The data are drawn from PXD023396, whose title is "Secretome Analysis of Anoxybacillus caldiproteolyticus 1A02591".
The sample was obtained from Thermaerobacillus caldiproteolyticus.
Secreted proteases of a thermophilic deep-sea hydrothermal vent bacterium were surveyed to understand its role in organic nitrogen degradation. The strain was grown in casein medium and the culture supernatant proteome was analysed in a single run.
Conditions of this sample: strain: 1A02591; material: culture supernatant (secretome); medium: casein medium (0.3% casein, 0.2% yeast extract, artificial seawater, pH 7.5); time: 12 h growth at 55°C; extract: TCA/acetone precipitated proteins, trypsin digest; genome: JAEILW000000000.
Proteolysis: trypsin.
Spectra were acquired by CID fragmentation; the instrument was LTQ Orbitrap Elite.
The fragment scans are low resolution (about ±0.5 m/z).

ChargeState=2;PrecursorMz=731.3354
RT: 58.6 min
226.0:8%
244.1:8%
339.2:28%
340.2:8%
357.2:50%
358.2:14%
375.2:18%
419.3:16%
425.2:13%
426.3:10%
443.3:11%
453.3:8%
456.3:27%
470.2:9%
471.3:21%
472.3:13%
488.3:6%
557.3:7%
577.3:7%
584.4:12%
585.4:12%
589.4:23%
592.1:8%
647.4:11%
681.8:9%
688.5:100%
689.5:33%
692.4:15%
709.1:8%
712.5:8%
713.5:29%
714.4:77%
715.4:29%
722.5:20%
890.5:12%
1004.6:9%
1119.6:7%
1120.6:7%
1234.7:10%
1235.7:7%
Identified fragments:
y3: 419.3
y5: 577.3
y6: 692.4
y8: 890.5
y10: 1004.6
y11: 1119.6
y12: 1234.7
parent-H2O++: 722.5
y12 isotope: 1235.7
Shortlist:
* NLDDGGPTN(deam)GTPFR (probable)
Calculated monoisotopic mass: 1460.6532 Da; Mass error: +2.1 ppm; Explained intensity: 14%; Bond coverage: 7 of 13; From protein: Formimidoylglutamase (HNR31_003452, A0A7V9Z9P5); Protein positions: 158-171; Species: Thermaerobacillus caldiproteolyticus